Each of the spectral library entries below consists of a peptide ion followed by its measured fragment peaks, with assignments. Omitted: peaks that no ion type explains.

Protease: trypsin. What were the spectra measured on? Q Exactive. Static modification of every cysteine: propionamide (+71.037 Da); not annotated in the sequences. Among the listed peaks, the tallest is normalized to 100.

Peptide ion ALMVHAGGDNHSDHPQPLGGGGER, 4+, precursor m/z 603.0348
{"mz": 101.071, "i": 6} <immonium Q>,
{"mz": 104.053, "i": 14} <immonium M>,
{"mz": 110.072, "i": 55} <immonium H>,
{"mz": 157.134, "i": 36} <a2>,
{"mz": 175.119, "i": 24} <y1>,
{"mz": 185.129, "i": 32} <b2>,
{"mz": 198.124, "i": 11} <int. PQ-CO>,
{"mz": 209.104, "i": 13} <int. HA>,
{"mz": 226.119, "i": 27} <int. PQ>,
{"mz": 237.135, "i": 10} <int. VH>,
{"mz": 316.169, "i": 19} <b3>,
{"mz": 368.176, "i": 9} <int. MVH>,
{"mz": 371.696, "i": 24} <y8²⁺>,
{"mz": 475.226, "i": 6} <y5>,
{"mz": 475.740, "i": 7} <y10-NH3²⁺>,
{"mz": 484.255, "i": 7} <y10²⁺>,
{"mz": 519.909, "i": 7} <y15³⁺>,
{"mz": 532.248, "i": 65} <y6>,
{"mz": 552.302, "i": 6} <b5>,
{"mz": 556.585, "i": 7} <b16³⁺>,
{"mz": 645.334, "i": 20} <y7>,
{"mz": 653.284, "i": 8} <b13²⁺>,
{"mz": 665.633, "i": 15} <y20³⁺>,
{"mz": 721.813, "i": 13} <b14²⁺>,
{"mz": 742.388, "i": 100} <y8>,
{"mz": 834.382, "i": 7} <b16²⁺>,
{"mz": 853.417, "i": 7} <y9-NH3>,
{"mz": 893.898, "i": 10} <y18²⁺>,
{"mz": 929.413, "i": 11} <y19²⁺>,
{"mz": 967.496, "i": 14} <y10>
Certainty: confident, 99%